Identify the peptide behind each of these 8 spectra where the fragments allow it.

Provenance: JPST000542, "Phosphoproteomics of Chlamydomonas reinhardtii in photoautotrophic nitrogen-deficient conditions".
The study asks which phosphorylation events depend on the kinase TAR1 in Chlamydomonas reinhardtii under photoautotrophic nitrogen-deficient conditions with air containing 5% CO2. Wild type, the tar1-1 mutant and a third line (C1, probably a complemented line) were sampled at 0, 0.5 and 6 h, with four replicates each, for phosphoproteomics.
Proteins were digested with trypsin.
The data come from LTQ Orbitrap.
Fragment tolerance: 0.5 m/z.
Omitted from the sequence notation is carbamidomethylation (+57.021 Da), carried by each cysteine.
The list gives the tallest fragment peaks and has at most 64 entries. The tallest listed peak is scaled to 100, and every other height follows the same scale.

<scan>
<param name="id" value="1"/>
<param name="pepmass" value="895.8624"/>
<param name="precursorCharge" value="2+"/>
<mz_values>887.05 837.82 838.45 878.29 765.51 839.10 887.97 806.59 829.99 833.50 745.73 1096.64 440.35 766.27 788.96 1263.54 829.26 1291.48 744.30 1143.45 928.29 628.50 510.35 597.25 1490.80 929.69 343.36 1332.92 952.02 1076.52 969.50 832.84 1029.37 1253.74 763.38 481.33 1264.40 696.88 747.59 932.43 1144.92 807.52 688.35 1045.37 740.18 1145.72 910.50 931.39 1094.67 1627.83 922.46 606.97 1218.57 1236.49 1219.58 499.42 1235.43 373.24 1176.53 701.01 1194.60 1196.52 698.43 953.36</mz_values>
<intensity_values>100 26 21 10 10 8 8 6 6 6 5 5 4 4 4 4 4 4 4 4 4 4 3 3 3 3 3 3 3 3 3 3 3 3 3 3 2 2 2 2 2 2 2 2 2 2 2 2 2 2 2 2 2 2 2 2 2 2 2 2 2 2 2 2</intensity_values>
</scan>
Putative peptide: GGSVSLM[+15.9949]GGPS[+79.9663]PASS[+79.9663]PAR, probability 0.85; GGSVSLM[+15.9949]GGPS[+79.9663]PAS[+79.9663]SPAR, probability 0.10
Same sequence; the site is what is uncertain.
Share of listed intensity explained: 46% | Precursor neutral mass: 1789.710 Da
Peak labels for the leading candidate:
343.36 → y_3+
499.42 → y_5-H3PO4+
510.35 → y_4+
597.25 → y_5+
696.88 → y_14-H3PO4++
765.51 → y_7+
839.10 → y_16++
887.05 → parent-H2O++
931.39 → y_9-H3PO4+
932.43 → y_8+
1029.37 → y_9+
1045.37 → y_11-H3PO4+
1096.64 → b_13-H3PO4+
1143.45 → y_11+
1194.60 → b_13+
1263.54 → b_14-H2O+
1264.40 → b_14-H2O+ M+1
1490.80 → y_14+

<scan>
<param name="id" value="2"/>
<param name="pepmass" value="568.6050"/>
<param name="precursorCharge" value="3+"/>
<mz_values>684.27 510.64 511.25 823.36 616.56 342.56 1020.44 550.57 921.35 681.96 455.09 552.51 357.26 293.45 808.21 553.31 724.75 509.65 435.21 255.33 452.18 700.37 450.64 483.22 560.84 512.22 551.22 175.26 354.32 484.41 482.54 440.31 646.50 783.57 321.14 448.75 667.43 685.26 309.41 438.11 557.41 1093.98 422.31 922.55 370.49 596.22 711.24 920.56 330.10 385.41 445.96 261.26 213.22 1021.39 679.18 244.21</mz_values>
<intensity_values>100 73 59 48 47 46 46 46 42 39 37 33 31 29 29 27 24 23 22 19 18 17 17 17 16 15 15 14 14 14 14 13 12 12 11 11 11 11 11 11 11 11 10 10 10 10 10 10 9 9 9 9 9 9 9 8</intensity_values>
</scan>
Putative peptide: VVS[+79.9663]AIEEIVTQLS[+79.9663]R, probability 0.90; VVS[+79.9663]AIEEIVT[+79.9663]QLSR, probability 0.05
Same sequence; the site is what is uncertain.
Share of listed intensity explained: 52% | Precursor neutral mass: 1702.793 Da
Peak labels for the leading candidate:
175.26 → y_1+
244.21 → y_2-H3PO4+
342.56 → y_5++
357.26 → y_3-H3PO4+
438.11 → y_3-NH3+
448.75 → y_7++
452.18 → b_5-H3PO4+ or b_8-H2O++
455.09 → y_3+
510.64 → b_9++
552.51 → b_10-H2O++
616.56 → b_11-H2O++
679.18 → b_6+
681.96 → b_12++
684.27 → y_5+
808.21 → b_7+
823.36 → b_8-H3PO4+
921.35 → b_8+
1020.44 → b_9+
1021.39 → b_9+ M+1

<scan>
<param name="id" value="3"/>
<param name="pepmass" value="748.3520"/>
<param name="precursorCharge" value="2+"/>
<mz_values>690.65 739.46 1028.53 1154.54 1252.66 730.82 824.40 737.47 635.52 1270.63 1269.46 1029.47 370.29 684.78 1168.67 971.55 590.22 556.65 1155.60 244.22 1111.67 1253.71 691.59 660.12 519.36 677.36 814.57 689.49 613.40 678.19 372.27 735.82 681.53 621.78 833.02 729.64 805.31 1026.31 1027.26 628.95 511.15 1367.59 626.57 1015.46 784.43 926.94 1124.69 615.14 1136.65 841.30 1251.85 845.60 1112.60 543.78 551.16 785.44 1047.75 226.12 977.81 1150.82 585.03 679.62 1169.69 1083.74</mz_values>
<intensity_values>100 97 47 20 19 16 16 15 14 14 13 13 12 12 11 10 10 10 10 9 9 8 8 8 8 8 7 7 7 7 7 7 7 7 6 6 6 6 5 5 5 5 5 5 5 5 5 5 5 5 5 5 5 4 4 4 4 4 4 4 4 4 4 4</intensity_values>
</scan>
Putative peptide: KTGT[+79.9663]GFSFAFGAPK, probability 0.70; KT[+79.9663]GTGFSFAFGAPK, probability 0.25
Same sequence; the site is what is uncertain.
Precursor neutral mass: 1494.689 Da
Peak labels for the leading candidate:
226.12 → y_2-H2O+
244.22 → y_2+
370.29 → b_4-H3PO4+
372.27 → y_4+
519.36 → y_5+
585.03 → y_12-H3PO4++
590.22 → y_6+
635.52 → y_13-H3PO4++
684.78 → y_13++
737.47 → y_7+
739.46 → parent-H2O++
824.40 → y_8+
971.55 → y_9+
1028.53 → y_10+
1029.47 → y_10+ M+1
1111.67 → y_11-H3PO4+
1112.60 → y_11-H3PO4+ M+1
1154.54 → b_12-H3PO4+
1155.60 → b_12-H3PO4+ M+1
1168.67 → y_12-H3PO4+
1169.69 → y_12-H3PO4+ M+1
1252.66 → b_12+
1253.71 → b_12+ M+1
1367.59 → y_13+

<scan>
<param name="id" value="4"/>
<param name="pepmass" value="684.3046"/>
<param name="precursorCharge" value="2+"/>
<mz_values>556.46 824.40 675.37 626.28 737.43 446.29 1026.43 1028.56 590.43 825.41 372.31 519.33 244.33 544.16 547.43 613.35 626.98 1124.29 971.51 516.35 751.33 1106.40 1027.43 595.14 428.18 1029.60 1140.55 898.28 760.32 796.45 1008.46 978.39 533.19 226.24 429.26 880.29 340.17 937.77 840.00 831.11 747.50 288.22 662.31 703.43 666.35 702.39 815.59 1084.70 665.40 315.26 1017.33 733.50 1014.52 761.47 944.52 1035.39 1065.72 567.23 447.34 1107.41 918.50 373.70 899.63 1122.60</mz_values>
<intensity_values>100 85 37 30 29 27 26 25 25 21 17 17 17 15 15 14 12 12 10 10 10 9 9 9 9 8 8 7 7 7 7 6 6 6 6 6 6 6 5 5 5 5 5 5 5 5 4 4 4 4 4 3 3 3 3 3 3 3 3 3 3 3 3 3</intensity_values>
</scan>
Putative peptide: T[+79.9663]GTGFSFAFGAPK, probability 0.55; TGT[+79.9663]GFSFAFGAPK, probability 0.45
Same sequence; the site is what is uncertain.
Precursor neutral mass: 1366.595 Da
Peak labels for the leading candidate:
226.24 → y_2-H2O+
244.33 → y_2+
315.26 → y_3+
340.17 → b_3+
372.31 → y_4+
446.29 → b_5-H3PO4+
447.34 → b_5-H3PO4+ M+1
516.35 → a_5+
519.33 → y_5+
533.19 → b_6-H3PO4+
544.16 → b_5+
556.46 → y_11-H2O++
590.43 → y_6+
613.35 → b_6-H2O+
675.37 → parent-H2O++
737.43 → y_7+
751.33 → b_8-H3PO4+
760.32 → b_7-H2O+
761.47 → b_7-H2O+ M+1
824.40 → y_8+
825.41 → y_8+ M+1
898.28 → b_9-H3PO4+
971.51 → y_9+
978.39 → b_9-H2O+
1026.43 → b_11-H3PO4+
1027.43 → b_11-H3PO4+ M+1
1028.56 → y_10+
1029.60 → y_10+ M+1
1035.39 → b_10-H2O+
1106.40 → b_11-H2O+
1107.41 → b_11-H2O+ M+1
1124.29 → b_11+

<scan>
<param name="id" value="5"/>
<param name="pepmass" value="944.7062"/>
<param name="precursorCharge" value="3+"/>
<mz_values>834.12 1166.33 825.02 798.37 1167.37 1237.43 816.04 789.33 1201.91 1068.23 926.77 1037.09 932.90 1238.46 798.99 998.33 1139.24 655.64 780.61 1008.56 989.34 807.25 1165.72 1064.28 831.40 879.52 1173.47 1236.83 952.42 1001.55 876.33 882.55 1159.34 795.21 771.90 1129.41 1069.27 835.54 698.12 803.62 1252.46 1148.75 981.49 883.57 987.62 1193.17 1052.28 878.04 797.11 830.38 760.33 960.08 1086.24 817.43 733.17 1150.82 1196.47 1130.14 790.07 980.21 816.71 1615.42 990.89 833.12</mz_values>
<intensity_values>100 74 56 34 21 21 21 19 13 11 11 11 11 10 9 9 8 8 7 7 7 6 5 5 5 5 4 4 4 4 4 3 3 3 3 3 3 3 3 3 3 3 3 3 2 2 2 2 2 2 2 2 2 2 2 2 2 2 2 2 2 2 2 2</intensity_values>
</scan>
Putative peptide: LDTTGSGQGPEQHSSLAPAS[+79.9663]PAM[+15.9949]SDS[+79.9663]GA, probability 0.50; LDTTGSGQGPEQHSSLAPAS[+79.9663]PAM[+15.9949]S[+79.9663]DSGA, probability 0.45
Same sequence; the site is what is uncertain.
Precursor neutral mass: 2831.097 Da
Peak labels for the leading candidate:
760.33 → b_8+
789.33 → a_9+ or b_16-H2O++
798.37 → b_16++
817.43 → b_9+
825.02 → b_17-H2O++
834.12 → b_17++
882.55 → b_18++
952.42 → b_20-H3PO4++
980.21 → y_9-H2O+
998.33 → y_9+
1008.56 → y_19++
1037.09 → y_20++
1068.23 → y_11-H3PO4+
1129.41 → y_22++
1166.33 → y_11+
1167.37 → y_11+ M+1
1201.91 → y_24++
1237.43 → y_12+
1238.46 → y_12+ M+1

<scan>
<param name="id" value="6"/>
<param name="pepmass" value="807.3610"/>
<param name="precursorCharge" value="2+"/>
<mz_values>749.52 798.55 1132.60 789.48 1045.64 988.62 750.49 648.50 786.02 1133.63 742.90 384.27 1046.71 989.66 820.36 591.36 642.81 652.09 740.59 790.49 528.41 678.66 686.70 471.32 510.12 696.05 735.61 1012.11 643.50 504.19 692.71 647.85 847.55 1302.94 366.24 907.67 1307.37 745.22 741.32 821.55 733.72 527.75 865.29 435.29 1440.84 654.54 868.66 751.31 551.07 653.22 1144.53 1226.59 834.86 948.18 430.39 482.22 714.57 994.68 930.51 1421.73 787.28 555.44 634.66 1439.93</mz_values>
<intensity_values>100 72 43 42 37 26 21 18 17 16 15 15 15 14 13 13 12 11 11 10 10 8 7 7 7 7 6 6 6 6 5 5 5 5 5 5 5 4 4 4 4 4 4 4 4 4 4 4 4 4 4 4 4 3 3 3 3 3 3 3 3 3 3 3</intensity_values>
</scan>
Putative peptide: SGS[+79.9663]GLSGPAATGSTLDR, probability 0.65; S[+79.9663]GSGLSGPAATGSTLDR, probability 0.30
Same sequence; the site is what is uncertain.
Precursor neutral mass: 1612.707 Da
Peak labels for the leading candidate:
384.27 → b_5-H3PO4+
471.32 → b_6-H3PO4+
482.22 → b_5+
528.41 → b_7-H3PO4+
591.36 → y_5+
648.50 → y_6+
652.09 → y_14++
735.61 → y_15++
749.52 → y_7+
750.49 → y_7+ M+1
798.55 → parent-H2O++
820.36 → y_8+
821.55 → y_8+ M+1
847.55 → b_10-H2O+
868.66 → b_11-H3PO4+
988.62 → y_10+
989.66 → y_10+ M+1
1045.64 → y_11+
1046.71 → y_11+ M+1
1132.60 → y_12+
1133.63 → y_12+ M+1
1226.59 → b_15-H3PO4+
1421.73 → b_16-H2O+

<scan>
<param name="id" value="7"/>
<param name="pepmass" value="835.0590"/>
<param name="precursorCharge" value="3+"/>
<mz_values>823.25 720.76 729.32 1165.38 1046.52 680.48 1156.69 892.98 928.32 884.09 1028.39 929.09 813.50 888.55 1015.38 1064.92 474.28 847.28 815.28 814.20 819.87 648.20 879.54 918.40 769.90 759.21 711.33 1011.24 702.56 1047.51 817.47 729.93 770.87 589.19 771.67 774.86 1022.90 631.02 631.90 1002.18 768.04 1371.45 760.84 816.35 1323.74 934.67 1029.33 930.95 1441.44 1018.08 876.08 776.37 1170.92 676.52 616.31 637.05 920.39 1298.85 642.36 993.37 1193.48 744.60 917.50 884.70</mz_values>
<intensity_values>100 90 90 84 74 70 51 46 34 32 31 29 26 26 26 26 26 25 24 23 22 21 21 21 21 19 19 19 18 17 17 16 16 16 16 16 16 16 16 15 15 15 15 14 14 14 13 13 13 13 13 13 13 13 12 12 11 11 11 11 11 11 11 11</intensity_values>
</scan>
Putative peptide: GNSQNFAQAQPTTLQS[+79.9663]LYDLAR, probability 0.75; GNSQNFAQAQPTT[+79.9663]LQSLYDLAR, probability 0.10
Same sequence; the site is what is uncertain.
Precursor neutral mass: 2502.155 Da
Peak labels for the leading candidate:
474.28 → y_4+
648.20 → b_6+
680.48 → y_12-H3PO4++ or y_11++
729.32 → y_12++
847.28 → b_8+
879.54 → y_16-H3PO4++
884.09 → y_15-H2O++
892.98 → y_15++
917.50 → y_7+
918.40 → b_9+
928.32 → y_16++
1002.18 → y_17++
1015.38 → b_18++
1028.39 → b_10-H2O+ or y_8-NH3+
1046.52 → b_10+
1047.51 → b_10+ M+1
1165.38 → b_21++

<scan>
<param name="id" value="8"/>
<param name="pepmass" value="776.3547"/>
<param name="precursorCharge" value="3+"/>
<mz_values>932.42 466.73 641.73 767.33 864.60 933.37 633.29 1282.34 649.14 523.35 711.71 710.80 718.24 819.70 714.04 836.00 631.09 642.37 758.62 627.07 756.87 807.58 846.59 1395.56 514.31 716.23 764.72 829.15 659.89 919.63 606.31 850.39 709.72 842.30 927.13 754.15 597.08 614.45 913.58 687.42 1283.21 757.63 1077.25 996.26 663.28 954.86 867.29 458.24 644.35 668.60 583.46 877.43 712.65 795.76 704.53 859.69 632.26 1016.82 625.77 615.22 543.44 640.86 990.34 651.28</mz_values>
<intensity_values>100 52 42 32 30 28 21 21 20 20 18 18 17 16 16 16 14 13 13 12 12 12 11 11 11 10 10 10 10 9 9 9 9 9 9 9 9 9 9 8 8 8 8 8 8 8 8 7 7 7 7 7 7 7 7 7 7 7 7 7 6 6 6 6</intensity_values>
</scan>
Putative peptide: QALQAAGS[+79.9663]M[+15.9949]ISGALPM[+15.9949]GGAGEAAR, probability 0.75; QALQAAGSM[+15.9949]IS[+79.9663]GALPM[+15.9949]GGAGEAAR, probability 0.15
Same sequence; the site is what is uncertain.
Precursor neutral mass: 2326.042 Da
Peak labels for the leading candidate:
466.73 → y_10++
523.35 → y_11++
583.46 → b_6+
606.31 → b_12++
631.09 → y_7+ or y_14++
641.73 → b_13++
649.14 → b_14-H3PO4++
687.42 → y_15++
859.69 → y_19-H3PO4++
877.43 → b_18++
932.42 → y_10+
933.37 → y_10+ M+1
1077.25 → b_23++
1282.34 → b_13+
1283.21 → b_13+ M+1
1395.56 → b_14+